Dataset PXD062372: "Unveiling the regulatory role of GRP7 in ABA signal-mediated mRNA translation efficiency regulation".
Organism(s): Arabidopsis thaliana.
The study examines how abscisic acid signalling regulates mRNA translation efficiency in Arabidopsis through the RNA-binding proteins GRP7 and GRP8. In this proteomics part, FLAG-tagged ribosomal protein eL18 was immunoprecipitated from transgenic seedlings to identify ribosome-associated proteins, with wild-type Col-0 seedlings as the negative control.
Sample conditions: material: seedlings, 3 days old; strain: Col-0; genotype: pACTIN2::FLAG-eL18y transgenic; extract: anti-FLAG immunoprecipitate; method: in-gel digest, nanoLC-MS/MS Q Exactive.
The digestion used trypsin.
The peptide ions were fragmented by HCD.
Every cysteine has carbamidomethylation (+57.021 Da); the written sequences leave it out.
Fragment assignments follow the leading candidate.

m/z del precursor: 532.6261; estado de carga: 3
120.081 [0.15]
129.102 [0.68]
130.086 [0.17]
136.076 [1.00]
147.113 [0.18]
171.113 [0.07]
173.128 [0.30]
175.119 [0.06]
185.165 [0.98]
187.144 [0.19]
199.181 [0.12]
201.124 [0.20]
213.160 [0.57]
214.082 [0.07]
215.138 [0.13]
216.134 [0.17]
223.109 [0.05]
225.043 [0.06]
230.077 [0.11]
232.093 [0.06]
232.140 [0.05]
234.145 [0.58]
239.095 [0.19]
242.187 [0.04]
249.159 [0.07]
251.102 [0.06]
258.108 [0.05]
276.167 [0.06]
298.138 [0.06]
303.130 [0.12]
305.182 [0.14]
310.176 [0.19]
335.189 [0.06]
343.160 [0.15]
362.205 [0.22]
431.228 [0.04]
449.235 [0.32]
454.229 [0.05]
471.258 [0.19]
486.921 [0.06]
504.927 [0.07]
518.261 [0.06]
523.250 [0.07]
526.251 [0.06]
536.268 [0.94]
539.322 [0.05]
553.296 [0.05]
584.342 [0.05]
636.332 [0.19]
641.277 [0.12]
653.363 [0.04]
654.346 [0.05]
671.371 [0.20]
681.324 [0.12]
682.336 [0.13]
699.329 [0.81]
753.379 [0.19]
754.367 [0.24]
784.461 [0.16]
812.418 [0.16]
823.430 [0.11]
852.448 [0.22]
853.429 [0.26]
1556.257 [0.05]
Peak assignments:
mz,ion
147.113,y1 +K
234.145,y2 +S
305.182,y3 +A
362.205,y4 +G
449.235,y5 +S
536.268,y6 +S
699.329,y7 +Y
812.418,y8 +L
242.187,b2 +LK
471.258,b4 +ND
584.342,b5 +I
671.371,b6 +S
784.461,b7 +L
129.102,y1-H2O
130.086,y1-NH3
216.134,y2-H2O
431.228,y5-H2O
518.261,y6-H2O
681.324,y7-H2O
454.229,b4-NH3
653.363,b6-H2O
654.346,b6-NH3
173.128,int IS-CO
201.124,int IS
214.082,int SSG-H2O
223.109,int YS-CO
230.077,int ND
232.093,int SSG
251.102,int YS
303.130,int SSGA
343.160,int NDI
136.076,Y immonium
Interpretation: LKNDISLLYSSGASK
Confidence: confident, 99%
Next best: -
Chemical formula: C70H118N18O24
Theoretical neutral mass: 1594.8566 Da
Matched intensity: 61%
Backbone bonds with an ion: 12 of 14
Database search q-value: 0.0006
Stretches of unproven order: L1-K2, N3-D4